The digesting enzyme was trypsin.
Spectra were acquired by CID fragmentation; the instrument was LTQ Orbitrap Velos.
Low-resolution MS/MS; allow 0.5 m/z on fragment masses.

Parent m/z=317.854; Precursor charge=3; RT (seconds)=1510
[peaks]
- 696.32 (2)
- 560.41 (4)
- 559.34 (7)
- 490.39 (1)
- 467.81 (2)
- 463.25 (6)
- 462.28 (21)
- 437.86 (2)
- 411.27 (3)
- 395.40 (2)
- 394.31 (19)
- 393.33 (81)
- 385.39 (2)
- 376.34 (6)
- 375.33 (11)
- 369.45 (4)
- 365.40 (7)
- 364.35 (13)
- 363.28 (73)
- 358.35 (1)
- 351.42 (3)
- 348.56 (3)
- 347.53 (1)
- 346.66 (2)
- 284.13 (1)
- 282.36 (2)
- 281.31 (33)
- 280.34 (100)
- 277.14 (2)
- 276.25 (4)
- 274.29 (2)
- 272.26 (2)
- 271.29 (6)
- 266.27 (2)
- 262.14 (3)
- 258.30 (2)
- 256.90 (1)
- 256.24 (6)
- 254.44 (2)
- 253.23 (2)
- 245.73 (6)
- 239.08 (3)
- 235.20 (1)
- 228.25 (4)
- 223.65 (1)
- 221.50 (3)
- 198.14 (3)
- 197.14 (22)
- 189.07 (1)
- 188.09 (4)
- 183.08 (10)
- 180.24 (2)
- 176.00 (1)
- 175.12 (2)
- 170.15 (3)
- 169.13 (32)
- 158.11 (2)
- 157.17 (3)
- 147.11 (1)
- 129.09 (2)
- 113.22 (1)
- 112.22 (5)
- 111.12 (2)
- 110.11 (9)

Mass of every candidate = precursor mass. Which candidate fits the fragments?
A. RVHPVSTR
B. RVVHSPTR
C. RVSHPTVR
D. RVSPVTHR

A

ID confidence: 0.99
Peak labels: 110.11 -> imm H, 157.17 -> y1-H2O, 197.14 -> b3++ or b5+++, 228.25 -> a2, 245.73 -> b4++, 256.24 -> b2, 276.25 -> y2, 280.34 -> y5++, 363.28 -> y3, 364.35 -> y3 iso1, 375.33 -> b3-H2O, 393.33 -> b3, 394.31 -> b3 iso1, 462.28 -> y4, 463.25 -> y4 iso1, 559.34 -> y5